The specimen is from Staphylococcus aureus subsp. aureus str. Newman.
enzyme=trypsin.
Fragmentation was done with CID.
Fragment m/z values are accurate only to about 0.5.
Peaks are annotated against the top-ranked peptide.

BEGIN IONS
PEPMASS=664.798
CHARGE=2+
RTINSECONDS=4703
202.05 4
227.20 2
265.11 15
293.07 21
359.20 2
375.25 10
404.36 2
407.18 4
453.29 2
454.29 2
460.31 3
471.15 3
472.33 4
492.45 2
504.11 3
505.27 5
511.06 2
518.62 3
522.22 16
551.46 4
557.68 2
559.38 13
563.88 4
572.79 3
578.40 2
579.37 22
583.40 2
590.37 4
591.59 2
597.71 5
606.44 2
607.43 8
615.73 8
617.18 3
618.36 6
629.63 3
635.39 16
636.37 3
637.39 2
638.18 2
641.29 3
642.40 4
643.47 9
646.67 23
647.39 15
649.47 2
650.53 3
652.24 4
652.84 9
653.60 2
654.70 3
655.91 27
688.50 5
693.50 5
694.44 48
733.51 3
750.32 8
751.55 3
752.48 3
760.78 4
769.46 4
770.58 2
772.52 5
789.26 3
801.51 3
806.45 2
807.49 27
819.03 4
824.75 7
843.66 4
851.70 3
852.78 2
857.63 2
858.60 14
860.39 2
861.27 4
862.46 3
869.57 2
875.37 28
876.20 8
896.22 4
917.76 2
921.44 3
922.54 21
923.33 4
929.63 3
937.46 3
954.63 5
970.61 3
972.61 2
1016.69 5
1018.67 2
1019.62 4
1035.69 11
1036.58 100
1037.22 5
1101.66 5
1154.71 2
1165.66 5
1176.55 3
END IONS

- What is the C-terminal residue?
  Lysine, written K.

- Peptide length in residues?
  11 amino acid residues.

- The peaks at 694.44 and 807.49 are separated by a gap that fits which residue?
  The gap amounts to 113.05; the matching residue is leucine or isoleucine (L/I) at residue mass 113.08.

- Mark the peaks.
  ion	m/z
y3	375.25
y5	579.37
y6	694.44
y7	807.49
y8	922.54
y9	1036.58
y10	1165.66
b2	293.07
b3	407.18
b4	522.22
b5	635.39
b6	750.32
b4-NH3	505.27
b5-NH3	618.36
b8-NH3	937.46
a2	265.11
precursor-H2O^2	655.91
b5 isotope	636.37

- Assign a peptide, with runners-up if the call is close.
  1. YENDIDGFGYK[+8.0142], 0.99

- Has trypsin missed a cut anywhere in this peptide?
  None were missed.